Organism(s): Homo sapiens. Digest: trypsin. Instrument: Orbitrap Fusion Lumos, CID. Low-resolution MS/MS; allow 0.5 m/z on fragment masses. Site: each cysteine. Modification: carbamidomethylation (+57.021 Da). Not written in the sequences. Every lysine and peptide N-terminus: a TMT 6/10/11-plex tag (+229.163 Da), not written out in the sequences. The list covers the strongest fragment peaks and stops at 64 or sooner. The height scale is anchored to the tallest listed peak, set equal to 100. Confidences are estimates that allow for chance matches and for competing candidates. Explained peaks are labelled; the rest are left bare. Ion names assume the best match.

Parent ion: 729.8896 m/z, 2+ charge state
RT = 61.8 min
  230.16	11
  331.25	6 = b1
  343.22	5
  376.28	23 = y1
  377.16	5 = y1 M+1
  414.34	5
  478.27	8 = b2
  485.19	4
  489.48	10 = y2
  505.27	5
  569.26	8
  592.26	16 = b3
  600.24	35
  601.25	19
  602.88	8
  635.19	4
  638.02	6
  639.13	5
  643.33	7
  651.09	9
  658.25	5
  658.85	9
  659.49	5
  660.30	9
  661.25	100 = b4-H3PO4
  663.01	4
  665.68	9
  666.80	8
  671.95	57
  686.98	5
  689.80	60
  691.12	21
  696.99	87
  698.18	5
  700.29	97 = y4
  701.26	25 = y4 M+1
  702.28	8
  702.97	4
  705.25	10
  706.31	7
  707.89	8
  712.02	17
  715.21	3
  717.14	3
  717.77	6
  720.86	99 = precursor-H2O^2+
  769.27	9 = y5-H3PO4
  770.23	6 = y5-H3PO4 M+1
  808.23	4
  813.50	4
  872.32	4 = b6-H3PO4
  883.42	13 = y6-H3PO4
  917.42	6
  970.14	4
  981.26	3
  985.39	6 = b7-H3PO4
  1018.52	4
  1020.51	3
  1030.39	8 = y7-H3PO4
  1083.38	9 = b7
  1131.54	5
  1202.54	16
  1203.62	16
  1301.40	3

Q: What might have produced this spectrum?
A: TFNS(ph)PNLK
Reliability: 98%

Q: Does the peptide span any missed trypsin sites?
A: It has none.

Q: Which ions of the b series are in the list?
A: b1, b2, b3 and b7.

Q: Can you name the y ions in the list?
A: y1, y2 and y4.

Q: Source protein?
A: Roundabout homolog 1 (ROBO1, Q9Y6N7), residues 1052 to 1059.